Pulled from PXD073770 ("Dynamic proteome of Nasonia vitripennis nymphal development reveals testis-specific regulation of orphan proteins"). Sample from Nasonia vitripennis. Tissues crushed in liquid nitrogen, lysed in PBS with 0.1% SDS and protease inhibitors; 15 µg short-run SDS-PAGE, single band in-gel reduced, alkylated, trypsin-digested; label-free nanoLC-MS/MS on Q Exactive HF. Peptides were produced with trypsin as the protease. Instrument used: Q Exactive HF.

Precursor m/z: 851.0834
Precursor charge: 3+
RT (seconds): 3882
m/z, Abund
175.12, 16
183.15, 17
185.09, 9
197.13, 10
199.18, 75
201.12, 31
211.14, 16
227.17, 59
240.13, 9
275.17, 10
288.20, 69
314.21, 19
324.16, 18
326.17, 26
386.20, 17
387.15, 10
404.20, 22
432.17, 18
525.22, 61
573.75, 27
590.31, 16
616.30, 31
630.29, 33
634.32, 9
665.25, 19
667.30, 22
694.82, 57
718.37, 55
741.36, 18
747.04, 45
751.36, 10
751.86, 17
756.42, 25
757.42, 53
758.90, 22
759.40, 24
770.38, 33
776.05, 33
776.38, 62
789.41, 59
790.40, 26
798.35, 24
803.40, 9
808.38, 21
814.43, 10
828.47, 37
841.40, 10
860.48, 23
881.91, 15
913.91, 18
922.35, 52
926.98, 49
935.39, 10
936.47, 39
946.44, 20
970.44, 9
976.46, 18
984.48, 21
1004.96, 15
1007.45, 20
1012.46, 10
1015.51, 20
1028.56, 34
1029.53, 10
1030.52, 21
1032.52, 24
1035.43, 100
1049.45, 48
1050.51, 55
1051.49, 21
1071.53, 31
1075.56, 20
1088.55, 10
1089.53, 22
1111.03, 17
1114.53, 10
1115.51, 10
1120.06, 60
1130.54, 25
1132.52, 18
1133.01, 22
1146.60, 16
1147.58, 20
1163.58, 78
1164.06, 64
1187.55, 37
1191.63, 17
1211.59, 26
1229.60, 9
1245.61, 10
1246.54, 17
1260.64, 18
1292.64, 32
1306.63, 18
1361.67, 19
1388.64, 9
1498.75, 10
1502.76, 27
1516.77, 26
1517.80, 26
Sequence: SVHDEVMHNPLELNFAGASVEQK
How sure: almost certain
Error: +4.3 ppm | Cleavages seen: 14 of 22 | Taxon: Nasonia vitripennis | Measured neutral mass: 2550.228 Da | Order taken from the database: S1-H3, D4-V6, G17-A18, S19-E21, Q22-K23
Fragment assignments: y2 (275.17) | b3 (324.16) | y3-H2O (386.20) | b9++ (525.22) | b10++ (573.75) | y5 (590.31) | b11++ (630.29) | b6 (667.30) | b12++ (694.82) | y7 (718.37) | b13++ (751.36) | b13++ isotope (751.86) | y8 (789.41) | b7 (798.35) | b14++ (808.38) | b15++ (881.91) | b8 (935.39) | y9 (936.47) | y10-H2O (1032.52) | b9 (1049.45) | y10 (1050.51) | y20++ (1114.53) | y11 (1163.58) | y12 (1292.64) | b12 (1388.64) | y14 (1502.76)